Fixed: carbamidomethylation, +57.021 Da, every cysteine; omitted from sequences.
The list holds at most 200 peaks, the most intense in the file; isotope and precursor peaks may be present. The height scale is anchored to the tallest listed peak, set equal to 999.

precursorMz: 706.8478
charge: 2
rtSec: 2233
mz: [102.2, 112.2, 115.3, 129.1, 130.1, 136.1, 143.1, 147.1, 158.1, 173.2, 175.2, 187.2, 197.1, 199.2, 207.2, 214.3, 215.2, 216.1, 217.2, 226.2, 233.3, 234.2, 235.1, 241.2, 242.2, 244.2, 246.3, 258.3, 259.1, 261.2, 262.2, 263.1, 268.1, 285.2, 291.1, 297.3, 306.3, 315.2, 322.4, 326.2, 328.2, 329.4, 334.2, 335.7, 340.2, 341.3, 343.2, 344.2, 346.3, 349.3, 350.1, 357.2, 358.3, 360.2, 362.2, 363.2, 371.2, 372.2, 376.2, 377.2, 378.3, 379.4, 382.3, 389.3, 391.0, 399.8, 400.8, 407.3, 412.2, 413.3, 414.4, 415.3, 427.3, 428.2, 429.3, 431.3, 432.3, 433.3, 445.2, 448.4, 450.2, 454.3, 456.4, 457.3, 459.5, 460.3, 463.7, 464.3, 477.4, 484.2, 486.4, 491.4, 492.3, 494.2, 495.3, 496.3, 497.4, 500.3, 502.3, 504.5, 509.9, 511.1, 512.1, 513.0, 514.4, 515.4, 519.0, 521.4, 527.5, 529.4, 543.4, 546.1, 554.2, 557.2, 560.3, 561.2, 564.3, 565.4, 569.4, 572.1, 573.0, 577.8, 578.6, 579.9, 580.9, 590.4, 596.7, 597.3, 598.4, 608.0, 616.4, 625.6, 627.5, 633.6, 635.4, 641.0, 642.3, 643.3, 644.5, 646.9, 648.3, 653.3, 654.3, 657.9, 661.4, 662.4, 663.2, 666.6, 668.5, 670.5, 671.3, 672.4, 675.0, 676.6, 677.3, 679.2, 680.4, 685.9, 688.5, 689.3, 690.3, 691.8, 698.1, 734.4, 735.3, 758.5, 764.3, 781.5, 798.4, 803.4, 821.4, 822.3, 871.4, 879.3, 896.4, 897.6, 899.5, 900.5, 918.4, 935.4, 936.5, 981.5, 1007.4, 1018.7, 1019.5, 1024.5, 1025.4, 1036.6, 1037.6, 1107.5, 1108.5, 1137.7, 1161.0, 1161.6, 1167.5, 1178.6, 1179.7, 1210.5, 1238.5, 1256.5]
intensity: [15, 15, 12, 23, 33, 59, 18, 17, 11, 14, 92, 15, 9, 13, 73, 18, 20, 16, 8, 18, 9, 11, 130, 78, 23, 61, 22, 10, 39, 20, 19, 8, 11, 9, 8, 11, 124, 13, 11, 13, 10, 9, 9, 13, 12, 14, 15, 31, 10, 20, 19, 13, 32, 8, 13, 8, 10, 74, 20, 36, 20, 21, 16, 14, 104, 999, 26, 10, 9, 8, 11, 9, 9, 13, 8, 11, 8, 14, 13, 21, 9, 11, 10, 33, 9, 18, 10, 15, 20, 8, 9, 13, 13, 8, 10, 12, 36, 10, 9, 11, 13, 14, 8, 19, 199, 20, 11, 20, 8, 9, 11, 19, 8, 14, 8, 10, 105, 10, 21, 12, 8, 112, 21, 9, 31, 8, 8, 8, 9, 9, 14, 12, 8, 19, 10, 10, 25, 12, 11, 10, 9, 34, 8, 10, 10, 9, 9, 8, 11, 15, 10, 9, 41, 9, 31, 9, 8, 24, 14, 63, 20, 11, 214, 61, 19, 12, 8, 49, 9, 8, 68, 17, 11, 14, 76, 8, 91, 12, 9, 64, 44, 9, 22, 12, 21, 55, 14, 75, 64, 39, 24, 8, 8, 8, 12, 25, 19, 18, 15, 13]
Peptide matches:
* (ac)-SEIQDQRPGNAR [99%]
PTMs: acetylation on the N-terminus | Monoisotopic mass: 1411.6804 Da | Error: +0.5 ppm | Matched intensity: 43% | Source protein: Uncharacterized protein (SPN3US_0039, G5DED2) | Species: Salmonella phage | Observed mass: 1411.681 Da | Residues whose order the peaks leave open: Q6-R7, P8-N10
Labelled peaks: 130.1 is b_1 | 175.2 is y_1 | 241.2 is b_2-H2O | 246.3 is y_2 | 259.1 is b_2 | 344.2 is a_3 | 372.2 is b_3 | 399.8 is y_7(2+) | 457.3 is y_8(2+) | 497.4 is y_5-NH3 | 514.4 is y_5 | 515.4 is y_5 M+1 | 521.4 is y_9(2+) | 577.8 is y_10(2+) | 653.3 is y_6-NH3 | 654.3 is y_6-NH3 M+1 | 698.1 is p-H2O(2+) | 781.5 is y_7-NH3 | 896.4 is y_8-NH3 | 897.6 is y_8-NH3 M+1 | 899.5 is b_7 | 900.5 is b_7 M+1 | 1024.5 is y_9-NH3 | 1025.4 is y_9-NH3 M+1 | 1036.6 is b_9-NH3

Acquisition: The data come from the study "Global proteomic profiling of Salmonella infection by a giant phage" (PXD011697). Source organism: Salmonella phage SPN3US. Sample details: material: cells; medium: M9CA medium with glucose. The proteins underwent trypsin digestion. The experiment used Orbitrap Fusion Lumos as its mass spectrometer. Low-resolution MS/MS; allow 0.5 m/z on fragment masses.